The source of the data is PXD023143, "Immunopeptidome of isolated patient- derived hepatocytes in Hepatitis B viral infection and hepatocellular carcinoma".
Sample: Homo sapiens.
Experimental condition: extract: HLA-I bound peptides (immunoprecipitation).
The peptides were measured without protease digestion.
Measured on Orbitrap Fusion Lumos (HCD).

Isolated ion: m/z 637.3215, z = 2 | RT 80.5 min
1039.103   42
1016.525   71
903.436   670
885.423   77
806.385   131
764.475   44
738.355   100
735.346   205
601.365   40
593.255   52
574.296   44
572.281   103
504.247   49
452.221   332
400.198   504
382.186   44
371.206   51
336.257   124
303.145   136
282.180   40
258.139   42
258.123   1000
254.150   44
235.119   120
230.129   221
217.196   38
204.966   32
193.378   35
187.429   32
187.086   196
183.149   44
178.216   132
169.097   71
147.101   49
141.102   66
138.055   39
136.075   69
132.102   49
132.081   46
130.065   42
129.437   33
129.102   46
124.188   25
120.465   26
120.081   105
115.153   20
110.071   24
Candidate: AWLPAYATPHF (near certain, 99%)
Mods: none; Elemental formula: C64H84N14O14; Precursor mass error: -0.5 ppm; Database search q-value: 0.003; Protein's organism: Homo sapiens; Residues whose order the peaks leave open: A1-W2, A7-T8, H10-F11
Identified fragments: b2 (258.123), y8 (903.436), y3 (400.198), y8^2+ (452.221), a2 (230.129), y6 (735.346), y2 (303.145), y7 (806.385), internal PH (235.119), immonium F (120.081), y5 (572.281), y8-H2O (885.423), internal PA (169.097), y9 (1016.525), immonium Y (136.075), internal PA-CO (141.102), b3 (371.206), internal PAYAT (504.247), y3-H2O (382.186), internal LPA (282.180), immonium H (110.071)